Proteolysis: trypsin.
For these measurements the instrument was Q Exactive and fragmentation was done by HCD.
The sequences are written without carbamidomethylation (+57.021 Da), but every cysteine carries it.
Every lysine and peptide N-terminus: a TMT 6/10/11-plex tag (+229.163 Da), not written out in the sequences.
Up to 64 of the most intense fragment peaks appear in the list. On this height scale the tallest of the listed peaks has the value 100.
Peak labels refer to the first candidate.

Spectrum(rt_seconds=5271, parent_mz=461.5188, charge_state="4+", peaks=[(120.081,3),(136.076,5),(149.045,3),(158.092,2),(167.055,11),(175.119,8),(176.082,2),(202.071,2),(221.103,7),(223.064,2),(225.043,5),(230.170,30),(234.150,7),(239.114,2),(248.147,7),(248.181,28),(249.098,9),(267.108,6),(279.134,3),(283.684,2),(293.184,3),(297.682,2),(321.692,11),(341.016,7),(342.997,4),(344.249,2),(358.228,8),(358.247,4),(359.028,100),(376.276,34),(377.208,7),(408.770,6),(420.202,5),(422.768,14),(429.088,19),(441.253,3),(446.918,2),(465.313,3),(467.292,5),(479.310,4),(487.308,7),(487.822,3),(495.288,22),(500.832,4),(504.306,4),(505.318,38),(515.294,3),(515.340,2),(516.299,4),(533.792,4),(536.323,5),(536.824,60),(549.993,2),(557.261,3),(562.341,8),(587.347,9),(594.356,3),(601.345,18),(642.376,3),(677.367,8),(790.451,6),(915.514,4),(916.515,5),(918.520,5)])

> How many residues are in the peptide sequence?
The peptide is 9 residues long.

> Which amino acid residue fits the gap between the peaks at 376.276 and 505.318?
The separation is 129.042, consistent with glutamate (E) at residue mass 129.043.

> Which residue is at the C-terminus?
That is lysine (K).

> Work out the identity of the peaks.
536.824: b5^2, 505.318: y2, 376.276: y1, 230.170: whole tag, 601.345: b6^2, 422.768: b3^2, 321.692: y3^2, 377.208: y4-H2O^2, 487.308: y2-H2O, 479.310: b4^2, 358.247: b2^2, 642.376: y3, 446.918: b7^3

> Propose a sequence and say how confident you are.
{"KQELDEHEK": "very strong"}
Probable second peptide in the scan: QHVIDGEK/3 at m/z 461.94, with 495.288: b2, 562.341: y3, 594.356: b3, 677.367: y4, 790.451: y5